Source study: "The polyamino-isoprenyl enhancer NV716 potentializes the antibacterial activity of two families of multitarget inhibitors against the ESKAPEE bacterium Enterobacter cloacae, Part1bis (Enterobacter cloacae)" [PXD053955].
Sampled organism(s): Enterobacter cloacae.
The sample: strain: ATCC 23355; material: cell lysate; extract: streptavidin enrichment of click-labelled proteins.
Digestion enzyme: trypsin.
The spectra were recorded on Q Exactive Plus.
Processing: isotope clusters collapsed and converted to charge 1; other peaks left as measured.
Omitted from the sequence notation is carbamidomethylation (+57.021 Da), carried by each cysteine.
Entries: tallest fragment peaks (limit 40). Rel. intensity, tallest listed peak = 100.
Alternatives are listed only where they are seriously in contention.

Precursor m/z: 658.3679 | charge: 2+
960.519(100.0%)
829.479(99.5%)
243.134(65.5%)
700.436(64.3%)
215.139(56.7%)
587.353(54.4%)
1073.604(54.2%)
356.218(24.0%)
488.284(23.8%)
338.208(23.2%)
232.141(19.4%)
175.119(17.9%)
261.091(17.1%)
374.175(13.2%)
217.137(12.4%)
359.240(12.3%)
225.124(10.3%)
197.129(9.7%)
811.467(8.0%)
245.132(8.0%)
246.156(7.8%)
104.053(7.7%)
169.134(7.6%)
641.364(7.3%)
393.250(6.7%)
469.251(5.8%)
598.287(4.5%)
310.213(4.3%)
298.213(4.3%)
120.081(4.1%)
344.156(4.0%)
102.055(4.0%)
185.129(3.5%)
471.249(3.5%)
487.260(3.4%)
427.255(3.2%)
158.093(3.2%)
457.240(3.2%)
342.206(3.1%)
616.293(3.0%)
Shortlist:
  ELLMEIVEIAR (tentative)
  ELLMEIVELAR (tentative)
The I/L forms fit the peaks equally well.
Neutral mass: 1314.721 Da
Ion assignments for the leading candidate: {"a1": 102.055, "immonium M": 104.053, "y1-NH3": 158.093, "y1": 175.119, "int IA": 185.129, "a2": 215.139, "int LM-CO": 217.137, "b2-H2O": 225.124, "b2": 243.134, "int LM": 245.132, "y2": 246.156, "int ME": 261.091, "b3-H2O": 338.208, "y6-NH3++": 342.206, "b3": 356.218, "y3": 359.240, "int LME": 374.175, "b4-H2O": 469.251, "int EIVE": 471.249, "b4": 487.260, "y4": 488.284, "y5": 587.353, "b5-H2O": 598.287, "y6": 700.436, "y7-H2O": 811.467, "y7": 829.479, "y8": 960.519, "y9": 1073.604}